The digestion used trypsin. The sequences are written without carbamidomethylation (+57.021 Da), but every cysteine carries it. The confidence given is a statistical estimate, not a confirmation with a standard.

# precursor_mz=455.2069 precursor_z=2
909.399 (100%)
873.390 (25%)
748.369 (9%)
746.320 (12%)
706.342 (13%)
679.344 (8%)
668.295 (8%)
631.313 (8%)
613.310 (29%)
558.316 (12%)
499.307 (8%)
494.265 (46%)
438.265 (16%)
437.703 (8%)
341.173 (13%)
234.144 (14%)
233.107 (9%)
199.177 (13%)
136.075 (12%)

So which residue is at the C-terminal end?
Lysine [K].

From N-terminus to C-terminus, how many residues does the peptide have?
Length: 7 residues.

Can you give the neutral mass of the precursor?
That works out to 908.399 Da: (m/z − 1.00728) × 2.

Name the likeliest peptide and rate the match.
YDHPYSK - 95%

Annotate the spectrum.
y2 234.144
y4 494.265
y5 631.313
y5-H2O 613.310
imm Y 136.075

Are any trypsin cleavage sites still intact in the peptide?
Missed cleavages: none.

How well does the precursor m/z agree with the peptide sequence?
We calculate m/z 455.2087, so the error is -3.9 ppm.